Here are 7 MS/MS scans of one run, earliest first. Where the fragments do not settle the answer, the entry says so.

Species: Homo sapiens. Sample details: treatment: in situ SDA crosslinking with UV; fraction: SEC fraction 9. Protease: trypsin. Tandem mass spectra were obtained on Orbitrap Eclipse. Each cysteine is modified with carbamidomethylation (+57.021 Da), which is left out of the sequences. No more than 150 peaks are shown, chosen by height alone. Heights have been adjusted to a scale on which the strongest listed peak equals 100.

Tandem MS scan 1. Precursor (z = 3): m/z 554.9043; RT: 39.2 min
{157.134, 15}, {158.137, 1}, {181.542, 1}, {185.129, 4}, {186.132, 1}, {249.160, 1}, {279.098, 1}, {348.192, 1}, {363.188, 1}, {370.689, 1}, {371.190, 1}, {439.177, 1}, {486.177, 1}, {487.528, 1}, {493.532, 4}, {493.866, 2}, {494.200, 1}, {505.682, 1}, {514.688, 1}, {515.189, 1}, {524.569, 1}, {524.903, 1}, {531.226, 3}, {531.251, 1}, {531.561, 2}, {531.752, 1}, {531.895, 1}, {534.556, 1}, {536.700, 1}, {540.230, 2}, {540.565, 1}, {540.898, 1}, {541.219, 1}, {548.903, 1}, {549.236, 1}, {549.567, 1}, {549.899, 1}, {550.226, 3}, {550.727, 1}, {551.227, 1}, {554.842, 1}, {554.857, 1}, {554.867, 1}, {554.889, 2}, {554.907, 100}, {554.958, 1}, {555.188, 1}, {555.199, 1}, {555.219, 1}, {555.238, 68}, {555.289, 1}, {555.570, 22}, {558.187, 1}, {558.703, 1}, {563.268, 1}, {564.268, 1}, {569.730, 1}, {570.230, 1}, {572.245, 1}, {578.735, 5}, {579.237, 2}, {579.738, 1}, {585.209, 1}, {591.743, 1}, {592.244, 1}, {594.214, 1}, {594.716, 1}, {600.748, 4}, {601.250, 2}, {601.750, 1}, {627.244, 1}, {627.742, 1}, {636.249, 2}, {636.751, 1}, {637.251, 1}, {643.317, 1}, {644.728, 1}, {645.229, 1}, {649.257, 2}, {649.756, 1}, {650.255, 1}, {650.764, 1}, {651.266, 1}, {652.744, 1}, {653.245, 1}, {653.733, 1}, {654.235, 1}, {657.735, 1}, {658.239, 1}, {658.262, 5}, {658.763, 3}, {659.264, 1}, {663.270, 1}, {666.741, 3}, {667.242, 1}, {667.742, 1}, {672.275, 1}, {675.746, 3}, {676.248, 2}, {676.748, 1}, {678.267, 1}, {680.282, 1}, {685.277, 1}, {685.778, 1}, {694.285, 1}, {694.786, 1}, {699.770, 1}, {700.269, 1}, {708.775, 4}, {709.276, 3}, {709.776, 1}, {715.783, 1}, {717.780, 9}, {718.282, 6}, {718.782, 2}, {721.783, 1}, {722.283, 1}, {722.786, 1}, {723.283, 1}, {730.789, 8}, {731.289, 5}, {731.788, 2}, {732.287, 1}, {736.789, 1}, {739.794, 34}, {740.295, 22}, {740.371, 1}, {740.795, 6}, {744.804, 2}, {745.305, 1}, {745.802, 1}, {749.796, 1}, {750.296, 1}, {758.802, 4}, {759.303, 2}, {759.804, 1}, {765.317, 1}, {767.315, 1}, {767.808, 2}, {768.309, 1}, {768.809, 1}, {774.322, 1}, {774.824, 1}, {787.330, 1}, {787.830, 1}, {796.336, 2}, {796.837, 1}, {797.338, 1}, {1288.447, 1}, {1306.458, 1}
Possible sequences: no confident match

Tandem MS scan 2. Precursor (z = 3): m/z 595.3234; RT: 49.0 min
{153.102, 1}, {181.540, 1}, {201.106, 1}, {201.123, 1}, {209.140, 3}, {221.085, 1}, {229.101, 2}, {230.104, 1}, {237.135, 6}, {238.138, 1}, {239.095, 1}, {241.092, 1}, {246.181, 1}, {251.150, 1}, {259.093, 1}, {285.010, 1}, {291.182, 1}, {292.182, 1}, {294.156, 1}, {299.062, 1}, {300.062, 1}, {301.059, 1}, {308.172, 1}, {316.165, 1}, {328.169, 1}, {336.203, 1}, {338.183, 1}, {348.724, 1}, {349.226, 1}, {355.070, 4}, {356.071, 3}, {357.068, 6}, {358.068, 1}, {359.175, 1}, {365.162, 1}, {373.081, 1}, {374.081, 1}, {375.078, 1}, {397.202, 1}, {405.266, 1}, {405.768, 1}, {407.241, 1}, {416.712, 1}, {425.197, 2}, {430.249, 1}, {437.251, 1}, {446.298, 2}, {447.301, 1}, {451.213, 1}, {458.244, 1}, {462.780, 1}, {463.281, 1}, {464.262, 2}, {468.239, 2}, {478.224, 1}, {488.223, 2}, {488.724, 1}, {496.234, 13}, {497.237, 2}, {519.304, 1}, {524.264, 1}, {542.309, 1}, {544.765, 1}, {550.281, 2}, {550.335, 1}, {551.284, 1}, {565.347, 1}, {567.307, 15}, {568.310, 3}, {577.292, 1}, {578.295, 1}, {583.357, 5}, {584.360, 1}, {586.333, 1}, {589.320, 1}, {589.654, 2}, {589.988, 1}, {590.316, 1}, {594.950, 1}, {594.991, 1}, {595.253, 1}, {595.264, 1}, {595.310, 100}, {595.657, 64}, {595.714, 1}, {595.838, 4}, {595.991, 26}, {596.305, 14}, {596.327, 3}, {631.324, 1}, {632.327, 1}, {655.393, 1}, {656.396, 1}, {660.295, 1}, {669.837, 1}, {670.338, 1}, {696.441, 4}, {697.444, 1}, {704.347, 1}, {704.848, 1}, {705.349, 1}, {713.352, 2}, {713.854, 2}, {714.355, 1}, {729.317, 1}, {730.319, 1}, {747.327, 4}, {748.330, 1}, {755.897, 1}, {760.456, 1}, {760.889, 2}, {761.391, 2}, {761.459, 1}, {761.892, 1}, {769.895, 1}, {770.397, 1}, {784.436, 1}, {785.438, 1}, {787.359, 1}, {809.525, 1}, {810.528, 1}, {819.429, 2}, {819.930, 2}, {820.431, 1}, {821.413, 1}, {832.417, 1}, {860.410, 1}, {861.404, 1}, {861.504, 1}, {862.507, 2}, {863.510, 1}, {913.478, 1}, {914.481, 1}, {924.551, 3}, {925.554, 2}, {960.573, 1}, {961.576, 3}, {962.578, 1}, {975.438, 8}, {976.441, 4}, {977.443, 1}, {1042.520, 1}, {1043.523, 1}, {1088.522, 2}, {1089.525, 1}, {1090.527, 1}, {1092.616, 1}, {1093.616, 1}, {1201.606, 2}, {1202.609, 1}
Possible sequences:
* STDREASIDILHSIVK (confidence 99%)
Ions assigned:
  246.181 y2
  446.298 y4
  583.357 y5
  292.182 y5++
  696.441 y6
  348.724 y6++
  809.525 y7
  405.266 y7++
  924.551 y8
  462.780 y8++
  660.295 b6
  747.327 b7
  860.410 b8
  975.438 b9
  488.223 b9++
  1088.522 b10
  544.765 b10++
  1201.606 b11
  669.837 b12++
  713.352 b13++
  769.895 b14++
  819.429 b15++
  565.347 y5-H2O
  729.317 b7-H2O
  365.162 b7-H2O++
  704.347 b13-H2O++
  760.889 b14-H2O++
  832.417 a8
  589.320 parent-H2O+++
  338.183 LHS internal
  437.251 HSIV internal
  349.226 y6++ isotope
  405.768 y7++ isotope
  447.301 y4 isotope
  463.281 y8++ isotope
  488.724 b9++ isotope
  584.360 y5 isotope
  589.654 parent-H2O+++ isotope
  589.988 parent-H2O+++ 2nd isotope
  670.338 b12++ isotope
  697.444 y6 isotope
  704.848 b13-H2O++ isotope
  705.349 b13-H2O++ 2nd isotope
  713.854 b13++ isotope
  714.355 b13++ 2nd isotope
  730.319 b7-H2O isotope
  748.330 b7 isotope
  761.391 b14-H2O++ isotope
  761.892 b14-H2O++ 2nd isotope
  770.397 b14++ isotope
  810.528 y7 isotope
  819.930 b15++ isotope
  820.431 b15++ 2nd isotope
  925.554 y8 isotope
  976.441 b9 isotope
  977.443 b9 2nd isotope
  1089.525 b10 isotope
  1090.527 b10 2nd isotope
  1202.609 b11 isotope

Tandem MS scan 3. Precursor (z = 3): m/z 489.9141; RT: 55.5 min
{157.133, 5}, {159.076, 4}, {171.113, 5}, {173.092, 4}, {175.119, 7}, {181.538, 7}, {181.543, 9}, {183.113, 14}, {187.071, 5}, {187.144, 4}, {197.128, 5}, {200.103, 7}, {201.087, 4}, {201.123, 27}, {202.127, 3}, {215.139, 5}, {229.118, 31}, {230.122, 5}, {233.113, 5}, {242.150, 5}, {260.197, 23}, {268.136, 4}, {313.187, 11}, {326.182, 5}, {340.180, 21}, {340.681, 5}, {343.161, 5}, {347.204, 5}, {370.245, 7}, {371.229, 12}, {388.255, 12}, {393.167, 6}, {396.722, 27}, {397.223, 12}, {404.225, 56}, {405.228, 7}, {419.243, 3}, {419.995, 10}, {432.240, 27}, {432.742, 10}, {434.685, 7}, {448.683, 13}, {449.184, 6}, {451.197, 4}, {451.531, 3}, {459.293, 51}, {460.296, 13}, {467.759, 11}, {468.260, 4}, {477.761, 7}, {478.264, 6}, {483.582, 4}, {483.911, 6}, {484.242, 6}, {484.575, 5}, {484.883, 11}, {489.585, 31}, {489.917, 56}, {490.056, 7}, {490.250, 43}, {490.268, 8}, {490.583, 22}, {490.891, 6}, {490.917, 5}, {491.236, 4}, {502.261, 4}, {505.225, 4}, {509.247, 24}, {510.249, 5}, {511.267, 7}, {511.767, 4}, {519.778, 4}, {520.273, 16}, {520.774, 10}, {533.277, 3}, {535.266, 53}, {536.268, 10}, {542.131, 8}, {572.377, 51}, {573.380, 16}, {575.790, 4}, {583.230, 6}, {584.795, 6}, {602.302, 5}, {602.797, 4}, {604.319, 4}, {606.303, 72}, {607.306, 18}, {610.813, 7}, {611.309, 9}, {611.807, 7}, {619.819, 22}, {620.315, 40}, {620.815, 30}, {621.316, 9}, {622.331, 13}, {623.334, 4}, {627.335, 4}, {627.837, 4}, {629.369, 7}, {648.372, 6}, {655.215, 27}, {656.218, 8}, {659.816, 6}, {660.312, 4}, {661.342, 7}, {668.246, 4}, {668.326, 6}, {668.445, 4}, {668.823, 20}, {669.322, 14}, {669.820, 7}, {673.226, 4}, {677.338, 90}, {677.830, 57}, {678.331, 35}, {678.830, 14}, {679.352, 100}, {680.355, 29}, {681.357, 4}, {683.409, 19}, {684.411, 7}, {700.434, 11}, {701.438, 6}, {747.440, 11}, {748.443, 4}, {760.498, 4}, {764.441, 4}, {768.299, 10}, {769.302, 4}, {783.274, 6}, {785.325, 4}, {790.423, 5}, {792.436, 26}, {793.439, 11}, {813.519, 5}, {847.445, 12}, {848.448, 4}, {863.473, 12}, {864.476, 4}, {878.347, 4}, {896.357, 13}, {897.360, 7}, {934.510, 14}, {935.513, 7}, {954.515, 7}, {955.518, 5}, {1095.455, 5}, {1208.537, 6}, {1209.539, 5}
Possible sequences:
* LDAESDLQLAQIK, carrying an aluminium ion in place of three protons (+23.958 Da) at an undetermined site (confidence 90%)
Ions assigned:
  260.197 y2
  388.255 y3
  459.293 y4
  572.377 y5
  700.434 y6
  813.519 y7
  520.273 y9++
  584.795 y10++
  620.315 y11++
  677.830 y12++
  229.118 b2
  655.215 b6
  768.299 b7
  896.357 b8
  1208.537 b11
  370.245 y3-H2O
  371.229 y3-NH3
  683.409 y6-NH3
  511.267 y9-H2O++
  575.790 y10-H2O++
  611.309 y11-H2O++
  668.823 y12-H2O++
  878.347 b8-H2O
  201.123 a2
  483.911 parent-H2O+++
  489.917 parent+++
  313.187 QLA internal
  202.127 a2 isotope
  230.122 b2 isotope
  460.296 y4 isotope
  484.242 parent-H2O+++ isotope
  484.575 parent-H2O+++ 2nd isotope
  490.250 parent+++ isotope
  490.583 parent+++ 2nd isotope
  490.917 parent+++ 3rd isotope
  511.767 y9-H2O++ isotope
  520.774 y9++ isotope
  573.380 y5 isotope
  611.807 y11-H2O++ isotope
  620.815 y11++ isotope
  621.316 y11++ 2nd isotope
  656.218 b6 isotope
  669.322 y12-H2O++ isotope
  669.820 y12-H2O++ 2nd isotope
  678.331 y12++ isotope
  678.830 y12++ 2nd isotope
  684.411 y6-NH3 isotope
  701.438 y6 isotope
  769.302 b7 isotope
  897.360 b8 isotope
  1209.539 b11 isotope

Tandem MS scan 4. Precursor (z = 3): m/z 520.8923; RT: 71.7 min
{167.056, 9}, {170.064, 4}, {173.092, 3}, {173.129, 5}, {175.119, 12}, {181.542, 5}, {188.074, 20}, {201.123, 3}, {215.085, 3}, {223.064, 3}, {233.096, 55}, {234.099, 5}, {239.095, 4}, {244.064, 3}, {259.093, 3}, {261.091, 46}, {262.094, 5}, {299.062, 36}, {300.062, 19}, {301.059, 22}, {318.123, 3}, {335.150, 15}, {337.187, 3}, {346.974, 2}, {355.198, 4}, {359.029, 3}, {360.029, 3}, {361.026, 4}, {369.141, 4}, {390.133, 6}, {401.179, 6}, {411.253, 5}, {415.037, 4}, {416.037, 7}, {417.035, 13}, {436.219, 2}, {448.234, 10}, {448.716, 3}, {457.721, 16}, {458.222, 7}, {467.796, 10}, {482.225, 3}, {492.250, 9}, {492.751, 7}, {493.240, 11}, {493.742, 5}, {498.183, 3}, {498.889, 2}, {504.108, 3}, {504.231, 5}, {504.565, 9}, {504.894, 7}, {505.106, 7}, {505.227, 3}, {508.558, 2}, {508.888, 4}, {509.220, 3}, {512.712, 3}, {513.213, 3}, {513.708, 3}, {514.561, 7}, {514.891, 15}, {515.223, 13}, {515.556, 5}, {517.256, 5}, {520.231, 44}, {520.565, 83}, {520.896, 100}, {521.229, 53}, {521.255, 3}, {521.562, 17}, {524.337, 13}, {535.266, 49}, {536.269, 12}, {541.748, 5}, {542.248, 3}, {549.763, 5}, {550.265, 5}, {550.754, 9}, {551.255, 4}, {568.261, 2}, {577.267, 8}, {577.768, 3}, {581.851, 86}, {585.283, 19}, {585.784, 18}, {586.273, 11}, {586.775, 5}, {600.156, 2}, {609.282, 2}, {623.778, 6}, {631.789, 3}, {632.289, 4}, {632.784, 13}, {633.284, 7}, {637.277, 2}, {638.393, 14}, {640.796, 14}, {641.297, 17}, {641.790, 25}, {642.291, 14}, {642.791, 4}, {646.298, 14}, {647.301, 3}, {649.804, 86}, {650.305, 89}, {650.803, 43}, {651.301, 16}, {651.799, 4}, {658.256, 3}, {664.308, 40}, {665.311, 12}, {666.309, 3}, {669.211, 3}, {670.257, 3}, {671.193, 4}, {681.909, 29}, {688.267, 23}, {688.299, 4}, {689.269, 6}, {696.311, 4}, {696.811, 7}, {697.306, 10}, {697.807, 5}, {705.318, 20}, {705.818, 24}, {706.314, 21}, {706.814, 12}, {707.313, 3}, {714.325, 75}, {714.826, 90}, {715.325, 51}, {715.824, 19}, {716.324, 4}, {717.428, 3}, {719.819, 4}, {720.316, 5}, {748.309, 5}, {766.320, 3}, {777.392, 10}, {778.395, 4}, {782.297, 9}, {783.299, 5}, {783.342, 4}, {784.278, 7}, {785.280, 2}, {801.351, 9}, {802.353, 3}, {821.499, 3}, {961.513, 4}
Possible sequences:
* MEEADALIESLCR and an aluminium ion in place of three protons (+23.958 Da), position not fixed by the fragments (confidence 90%)
Ions assigned:
  175.119 y1
  335.150 y2
  448.234 y3
  535.266 y4
  664.308 y5
  777.392 y6
  961.513 y8
  550.754 y9++
  586.273 y10++
  261.091 b2
  390.133 b3
  600.156 b5
  671.193 b6
  784.278 b7
  318.123 y2-NH3
  517.256 y4-H2O
  646.298 y5-H2O
  541.748 y9-H2O++
  577.267 y10-H2O++
  641.790 y11-H2O++
  233.096 a2
  514.891 parent-H2O+++
  520.896 parent+++
  234.099 a2 isotope
  262.094 b2 isotope
  515.223 parent-H2O+++ isotope
  515.556 parent-H2O+++ 2nd isotope
  521.229 parent+++ isotope
  521.562 parent+++ 2nd isotope
  536.269 y4 isotope
  542.248 y9-H2O++ isotope
  551.255 y9++ isotope
  577.768 y10-H2O++ isotope
  586.775 y10++ isotope
  642.291 y11-H2O++ isotope
  642.791 y11-H2O++ 2nd isotope
  647.301 y5-H2O isotope
  665.311 y5 isotope
  666.309 y5 2nd isotope
  778.395 y6 isotope
  785.280 b7 isotope

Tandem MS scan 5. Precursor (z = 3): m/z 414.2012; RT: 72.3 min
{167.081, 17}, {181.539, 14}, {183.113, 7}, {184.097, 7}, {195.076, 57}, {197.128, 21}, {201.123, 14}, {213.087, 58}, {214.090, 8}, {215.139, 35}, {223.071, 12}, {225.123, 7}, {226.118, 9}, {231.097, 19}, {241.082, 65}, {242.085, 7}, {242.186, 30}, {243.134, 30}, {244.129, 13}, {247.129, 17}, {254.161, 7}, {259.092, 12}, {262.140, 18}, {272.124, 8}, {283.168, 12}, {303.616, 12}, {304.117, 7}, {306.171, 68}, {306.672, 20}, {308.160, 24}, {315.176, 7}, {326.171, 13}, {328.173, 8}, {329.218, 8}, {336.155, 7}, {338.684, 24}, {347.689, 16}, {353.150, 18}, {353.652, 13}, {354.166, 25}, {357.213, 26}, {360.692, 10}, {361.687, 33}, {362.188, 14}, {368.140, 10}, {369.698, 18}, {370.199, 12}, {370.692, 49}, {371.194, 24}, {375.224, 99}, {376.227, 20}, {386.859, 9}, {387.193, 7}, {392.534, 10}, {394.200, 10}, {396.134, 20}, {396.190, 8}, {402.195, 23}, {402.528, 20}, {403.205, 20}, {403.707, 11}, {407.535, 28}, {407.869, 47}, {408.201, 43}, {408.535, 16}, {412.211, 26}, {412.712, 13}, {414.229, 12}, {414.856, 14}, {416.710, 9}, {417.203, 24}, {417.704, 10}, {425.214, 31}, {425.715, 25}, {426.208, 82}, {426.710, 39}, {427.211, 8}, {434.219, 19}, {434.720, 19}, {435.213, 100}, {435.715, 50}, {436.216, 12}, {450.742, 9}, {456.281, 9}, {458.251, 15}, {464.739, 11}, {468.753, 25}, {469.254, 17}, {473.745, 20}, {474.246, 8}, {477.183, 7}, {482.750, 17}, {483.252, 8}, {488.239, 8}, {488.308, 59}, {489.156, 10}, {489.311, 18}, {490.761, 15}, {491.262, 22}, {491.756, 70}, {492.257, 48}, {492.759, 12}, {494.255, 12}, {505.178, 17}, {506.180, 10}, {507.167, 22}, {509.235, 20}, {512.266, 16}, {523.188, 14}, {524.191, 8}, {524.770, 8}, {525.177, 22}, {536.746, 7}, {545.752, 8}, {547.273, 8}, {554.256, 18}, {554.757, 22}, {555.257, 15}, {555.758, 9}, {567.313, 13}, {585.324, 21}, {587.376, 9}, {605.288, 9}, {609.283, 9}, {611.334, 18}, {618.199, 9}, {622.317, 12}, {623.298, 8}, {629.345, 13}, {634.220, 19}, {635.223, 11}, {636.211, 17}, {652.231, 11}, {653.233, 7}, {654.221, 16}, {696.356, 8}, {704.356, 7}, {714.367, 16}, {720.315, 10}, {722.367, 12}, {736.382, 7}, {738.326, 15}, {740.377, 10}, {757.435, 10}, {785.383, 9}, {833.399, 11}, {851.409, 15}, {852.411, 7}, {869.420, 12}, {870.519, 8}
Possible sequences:
* EELEEVIKDI with an aluminium ion in place of three protons (+23.958 Da); the site is not settled (confidence 90%)
Ions assigned:
  247.129 y2
  375.224 y3
  488.308 y4
  587.376 y5
  740.377 y6
  370.692 y6++
  869.420 y7
  435.213 y7++
  491.756 y8++
  328.173 y8+++
  259.092 b2
  654.221 b5
  357.213 y3-H2O
  722.367 y6-H2O
  361.687 y6-H2O++
  851.409 y7-H2O
  426.208 y7-H2O++
  482.750 y8-H2O++
  547.273 y9-H2O++
  241.082 b2-H2O
  354.166 b3-H2O
  636.211 b5-H2O
  231.097 a2
  396.134 LEE[Cation:Al] internal
  456.281 VIKD internal
  494.255 E[Cation:Al]VIK internal
  525.177 ELEE[Cation:Al] internal
  242.085 b2-H2O isotope
  362.188 y6-H2O++ isotope
  371.194 y6++ isotope
  376.227 y3 isotope
  426.710 y7-H2O++ isotope
  427.211 y7-H2O++ 2nd isotope
  435.715 y7++ isotope
  436.216 y7++ 2nd isotope
  483.252 y8-H2O++ isotope
  489.311 y4 isotope
  492.257 y8++ isotope
  492.759 y8++ 2nd isotope
  852.411 y7-H2O isotope

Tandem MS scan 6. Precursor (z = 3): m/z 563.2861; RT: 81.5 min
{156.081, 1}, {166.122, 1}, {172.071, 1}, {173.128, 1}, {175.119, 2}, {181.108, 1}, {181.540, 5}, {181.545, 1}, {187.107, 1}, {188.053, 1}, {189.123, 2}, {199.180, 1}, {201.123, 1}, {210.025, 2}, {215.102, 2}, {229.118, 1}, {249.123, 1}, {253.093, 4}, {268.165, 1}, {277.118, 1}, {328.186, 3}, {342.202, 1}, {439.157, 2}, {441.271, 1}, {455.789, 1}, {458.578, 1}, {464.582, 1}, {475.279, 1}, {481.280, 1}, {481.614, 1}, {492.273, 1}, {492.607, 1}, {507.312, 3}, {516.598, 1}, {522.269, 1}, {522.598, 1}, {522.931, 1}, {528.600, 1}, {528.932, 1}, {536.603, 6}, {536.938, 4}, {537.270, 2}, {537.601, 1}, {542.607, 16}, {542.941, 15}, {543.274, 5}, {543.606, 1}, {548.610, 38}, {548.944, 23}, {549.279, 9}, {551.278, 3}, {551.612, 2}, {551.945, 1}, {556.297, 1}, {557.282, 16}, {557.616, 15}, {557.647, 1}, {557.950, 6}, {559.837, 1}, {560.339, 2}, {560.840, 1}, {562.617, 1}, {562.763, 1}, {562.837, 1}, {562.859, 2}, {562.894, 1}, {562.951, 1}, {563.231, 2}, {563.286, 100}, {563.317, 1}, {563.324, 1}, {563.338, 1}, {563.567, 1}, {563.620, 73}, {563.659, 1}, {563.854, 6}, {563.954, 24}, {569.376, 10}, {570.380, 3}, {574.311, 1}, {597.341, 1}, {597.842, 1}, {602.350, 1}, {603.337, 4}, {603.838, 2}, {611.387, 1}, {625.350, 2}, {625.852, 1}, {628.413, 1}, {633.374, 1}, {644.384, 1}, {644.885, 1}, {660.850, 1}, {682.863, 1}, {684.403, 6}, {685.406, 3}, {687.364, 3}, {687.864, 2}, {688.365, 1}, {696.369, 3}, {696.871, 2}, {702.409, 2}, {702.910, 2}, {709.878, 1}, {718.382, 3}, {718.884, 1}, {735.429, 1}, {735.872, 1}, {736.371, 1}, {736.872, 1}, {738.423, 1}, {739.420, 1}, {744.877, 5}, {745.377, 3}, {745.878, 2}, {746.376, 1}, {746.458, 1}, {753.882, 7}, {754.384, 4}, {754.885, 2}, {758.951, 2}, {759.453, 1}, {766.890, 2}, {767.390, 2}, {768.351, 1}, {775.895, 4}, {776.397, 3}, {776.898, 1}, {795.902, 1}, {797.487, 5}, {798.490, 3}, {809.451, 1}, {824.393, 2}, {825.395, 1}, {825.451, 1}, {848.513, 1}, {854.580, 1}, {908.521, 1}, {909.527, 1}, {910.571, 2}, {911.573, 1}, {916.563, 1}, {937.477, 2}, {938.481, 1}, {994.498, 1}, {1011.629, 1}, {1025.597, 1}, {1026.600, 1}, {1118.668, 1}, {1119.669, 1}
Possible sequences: not identified

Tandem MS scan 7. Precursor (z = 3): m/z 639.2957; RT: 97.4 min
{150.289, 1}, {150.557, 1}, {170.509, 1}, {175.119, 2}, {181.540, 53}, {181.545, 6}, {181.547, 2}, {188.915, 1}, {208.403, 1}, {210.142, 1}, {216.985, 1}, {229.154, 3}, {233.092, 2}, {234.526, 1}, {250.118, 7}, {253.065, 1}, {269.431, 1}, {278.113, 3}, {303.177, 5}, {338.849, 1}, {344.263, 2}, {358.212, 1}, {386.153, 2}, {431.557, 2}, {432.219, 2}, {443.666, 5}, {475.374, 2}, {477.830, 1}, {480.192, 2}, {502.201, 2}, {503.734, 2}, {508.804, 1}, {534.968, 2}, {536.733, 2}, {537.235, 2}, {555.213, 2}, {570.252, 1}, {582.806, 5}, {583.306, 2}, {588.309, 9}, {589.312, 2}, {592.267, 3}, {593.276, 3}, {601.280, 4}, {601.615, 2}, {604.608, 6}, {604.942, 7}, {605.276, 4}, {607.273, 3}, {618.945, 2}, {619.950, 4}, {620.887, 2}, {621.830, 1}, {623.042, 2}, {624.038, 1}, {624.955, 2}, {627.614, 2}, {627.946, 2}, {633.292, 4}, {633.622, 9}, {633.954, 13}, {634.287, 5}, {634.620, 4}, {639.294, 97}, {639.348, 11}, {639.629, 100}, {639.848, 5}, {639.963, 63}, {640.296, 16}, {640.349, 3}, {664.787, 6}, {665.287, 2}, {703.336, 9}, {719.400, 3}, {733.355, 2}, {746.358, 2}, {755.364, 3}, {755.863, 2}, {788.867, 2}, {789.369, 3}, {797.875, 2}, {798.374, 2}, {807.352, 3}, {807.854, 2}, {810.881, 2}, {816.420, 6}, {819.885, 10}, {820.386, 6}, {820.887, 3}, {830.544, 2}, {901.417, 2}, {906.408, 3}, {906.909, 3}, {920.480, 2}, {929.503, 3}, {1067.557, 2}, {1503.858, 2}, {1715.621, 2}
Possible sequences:
* NYENLVDTLLDGVEQR with a calcium ion in place of two protons (+37.947 Da); the site is not settled (confidence 90%)
Ions assigned:
  175.119 y1
  303.177 y2
  432.219 y3
  588.309 y5
  703.336 y6
  816.420 y7
  929.503 y8
  592.267 y10++
  755.364 y13++
  819.885 y14++
  901.417 y15++
  601.280 y15+++
  278.113 b2
  733.355 b6
  746.358 y13-H2O++
  810.881 y14-H2O++
  250.118 a2
  633.292 parent-H2O+++
  633.622 parent-NH3+++
  639.294 parent+++
  589.312 y5 isotope
  601.615 y15+++ isotope
  633.954 parent-NH3+++ isotope
  634.287 parent-NH3+++ 2nd isotope
  634.620 parent-NH3+++ 3rd isotope
  639.629 parent+++ isotope
  639.963 parent+++ 2nd isotope
  640.296 parent+++ 3rd isotope
  755.863 y13++ isotope
  820.386 y14++ isotope
  820.887 y14++ 2nd isotope